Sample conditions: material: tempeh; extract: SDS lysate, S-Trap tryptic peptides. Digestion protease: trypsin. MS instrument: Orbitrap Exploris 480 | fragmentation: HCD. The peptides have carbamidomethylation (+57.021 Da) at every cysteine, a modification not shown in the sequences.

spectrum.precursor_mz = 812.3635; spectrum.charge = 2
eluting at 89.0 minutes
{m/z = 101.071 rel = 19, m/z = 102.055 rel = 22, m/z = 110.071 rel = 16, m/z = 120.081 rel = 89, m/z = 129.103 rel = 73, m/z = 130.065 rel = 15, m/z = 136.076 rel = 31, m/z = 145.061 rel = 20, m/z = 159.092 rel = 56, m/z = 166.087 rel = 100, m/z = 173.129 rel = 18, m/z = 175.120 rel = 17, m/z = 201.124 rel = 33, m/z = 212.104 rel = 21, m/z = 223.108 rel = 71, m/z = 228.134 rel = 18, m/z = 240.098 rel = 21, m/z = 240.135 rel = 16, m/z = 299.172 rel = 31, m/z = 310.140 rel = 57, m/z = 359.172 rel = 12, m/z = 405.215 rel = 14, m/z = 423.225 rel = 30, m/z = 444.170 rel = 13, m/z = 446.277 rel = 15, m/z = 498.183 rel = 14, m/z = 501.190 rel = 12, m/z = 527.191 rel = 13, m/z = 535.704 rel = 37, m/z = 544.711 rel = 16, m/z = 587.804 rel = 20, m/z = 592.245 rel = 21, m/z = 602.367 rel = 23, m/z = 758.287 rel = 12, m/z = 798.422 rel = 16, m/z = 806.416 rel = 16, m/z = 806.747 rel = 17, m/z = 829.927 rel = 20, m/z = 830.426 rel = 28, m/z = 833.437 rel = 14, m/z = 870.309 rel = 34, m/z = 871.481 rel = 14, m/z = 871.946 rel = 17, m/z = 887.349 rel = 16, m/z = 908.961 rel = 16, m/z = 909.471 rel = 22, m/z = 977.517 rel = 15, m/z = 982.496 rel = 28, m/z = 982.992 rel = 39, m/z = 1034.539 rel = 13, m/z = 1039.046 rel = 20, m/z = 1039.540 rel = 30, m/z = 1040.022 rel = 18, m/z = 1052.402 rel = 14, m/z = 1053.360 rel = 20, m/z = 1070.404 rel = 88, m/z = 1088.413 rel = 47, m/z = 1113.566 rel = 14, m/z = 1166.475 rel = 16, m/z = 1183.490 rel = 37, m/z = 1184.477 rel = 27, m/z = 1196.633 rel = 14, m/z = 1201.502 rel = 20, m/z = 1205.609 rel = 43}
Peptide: QQEEENEGGSILSGF
Probability: 0.99
Calculated mass: 1622.7060 Da
Cleavages seen: 5 of 14
Precursor neutral mass: 1622.712 Da
Order not fixed by the main ion series: Q1-S10
Fragment matches:
{m/z = 101.071 rel = 19 assignment = a1, m/z = 102.055 rel = 22 assignment = imm E, m/z = 110.071 rel = 16 assignment = unassigned, m/z = 120.081 rel = 89 assignment = imm F, m/z = 129.103 rel = 73 assignment = unassigned, m/z = 130.065 rel = 15 assignment = unassigned, m/z = 136.076 rel = 31 assignment = unassigned, m/z = 145.061 rel = 20 assignment = internal-GS, m/z = 159.092 rel = 56 assignment = unassigned, m/z = 166.087 rel = 100 assignment = y1, m/z = 173.129 rel = 18 assignment = internal-SI-CO, m/z = 175.120 rel = 17 assignment = unassigned, m/z = 201.124 rel = 33 assignment = internal-SI, m/z = 212.104 rel = 21 assignment = unassigned, m/z = 223.108 rel = 71 assignment = y2, m/z = 228.134 rel = 18 assignment = unassigned, m/z = 240.098 rel = 21 assignment = b2-NH3, m/z = 240.135 rel = 16 assignment = unassigned, m/z = 299.172 rel = 31 assignment = unassigned, m/z = 310.140 rel = 57 assignment = y3, m/z = 359.172 rel = 12 assignment = unassigned, m/z = 405.215 rel = 14 assignment = y4-H2O, m/z = 423.225 rel = 30 assignment = y4, m/z = 444.170 rel = 13 assignment = unassigned, m/z = 446.277 rel = 15 assignment = unassigned, m/z = 498.183 rel = 14 assignment = b4-NH3, m/z = 501.190 rel = 12 assignment = unassigned, m/z = 527.191 rel = 13 assignment = unassigned, m/z = 535.704 rel = 37 assignment = unassigned, m/z = 544.711 rel = 16 assignment = unassigned, m/z = 587.804 rel = 20 assignment = unassigned, m/z = 592.245 rel = 21 assignment = unassigned, m/z = 602.367 rel = 23 assignment = unassigned, m/z = 758.287 rel = 12 assignment = unassigned, m/z = 798.422 rel = 16 assignment = unassigned, m/z = 806.416 rel = 16 assignment = unassigned, m/z = 806.747 rel = 17 assignment = unassigned, m/z = 829.927 rel = 20 assignment = unassigned, m/z = 830.426 rel = 28 assignment = unassigned, m/z = 833.437 rel = 14 assignment = unassigned, m/z = 870.309 rel = 34 assignment = b7-NH3, m/z = 871.481 rel = 14 assignment = unassigned, m/z = 871.946 rel = 17 assignment = unassigned, m/z = 887.349 rel = 16 assignment = unassigned, m/z = 908.961 rel = 16 assignment = unassigned, m/z = 909.471 rel = 22 assignment = unassigned, m/z = 977.517 rel = 15 assignment = unassigned, m/z = 982.496 rel = 28 assignment = unassigned, m/z = 982.992 rel = 39 assignment = unassigned, m/z = 1034.539 rel = 13 assignment = unassigned, m/z = 1039.046 rel = 20 assignment = unassigned, m/z = 1039.540 rel = 30 assignment = unassigned, m/z = 1040.022 rel = 18 assignment = unassigned, m/z = 1052.402 rel = 14 assignment = unassigned, m/z = 1053.360 rel = 20 assignment = unassigned, m/z = 1070.404 rel = 88 assignment = b10-H2O, m/z = 1088.413 rel = 47 assignment = b10, m/z = 1113.566 rel = 14 assignment = unassigned, m/z = 1166.475 rel = 16 assignment = unassigned, m/z = 1183.490 rel = 37 assignment = b11-H2O, m/z = 1184.477 rel = 27 assignment = b11-NH3, m/z = 1196.633 rel = 14 assignment = unassigned, m/z = 1201.502 rel = 20 assignment = b11, m/z = 1205.609 rel = 43 assignment = unassigned}